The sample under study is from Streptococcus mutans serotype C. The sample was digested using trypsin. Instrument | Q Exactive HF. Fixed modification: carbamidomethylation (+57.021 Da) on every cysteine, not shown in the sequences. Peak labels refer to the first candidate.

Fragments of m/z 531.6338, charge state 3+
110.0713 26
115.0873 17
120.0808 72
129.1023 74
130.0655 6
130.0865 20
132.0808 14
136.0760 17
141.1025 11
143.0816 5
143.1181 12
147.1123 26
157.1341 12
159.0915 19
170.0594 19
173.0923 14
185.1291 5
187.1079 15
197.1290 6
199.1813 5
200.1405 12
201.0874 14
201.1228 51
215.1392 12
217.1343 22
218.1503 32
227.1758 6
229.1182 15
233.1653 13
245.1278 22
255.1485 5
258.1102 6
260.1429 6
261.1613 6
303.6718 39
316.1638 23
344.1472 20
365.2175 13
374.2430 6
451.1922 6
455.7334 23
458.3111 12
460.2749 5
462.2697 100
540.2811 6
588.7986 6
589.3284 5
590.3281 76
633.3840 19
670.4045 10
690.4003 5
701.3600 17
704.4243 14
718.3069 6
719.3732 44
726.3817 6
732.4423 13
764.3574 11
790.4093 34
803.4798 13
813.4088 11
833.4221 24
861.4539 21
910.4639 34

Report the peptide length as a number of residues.
Residues: 15.

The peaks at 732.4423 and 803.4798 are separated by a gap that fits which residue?
Difference 71.0375, in line with alanine (A) (residue mass 71.0371).

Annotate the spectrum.
147.1123: y1 +K
218.1503: y2 +A
365.2175: y3 +F
462.2697: y4 +P
590.3281: y6 +GA
719.3732: y7 +E
790.4093: y8 +A
861.4539: y9 +A
260.1429: b2 +MK
633.3840: b5 +ILF
732.4423: b6 +V
803.4798: b7 +A
129.1023: y1-H2O
130.0865: y1-NH3
200.1405: y2-H2O
201.1228: y2-NH3
701.3600: y7-H2O
115.0873: internal AA-CO
143.0816: internal AA
173.0923: internal AE-CO
199.1813: internal IL-CO
201.0874: internal AE
217.1343: internal PF-CO
227.1758: internal IL
233.1653: internal LF-CO
245.1278: internal PF
258.1102: internal AEG
261.1613: internal LF
316.1638: internal APF
374.2430: internal ILF
120.0808: immonium F

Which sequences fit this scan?
MKILFVAAEGAPFAK, probability 0.99
Looks chimeric with: WLKELVDIDVPSHELAEK, 4+, precursor 531.04. Ions: y4 460.2749, y6 726.3817, y7 813.4088, y8 910.4639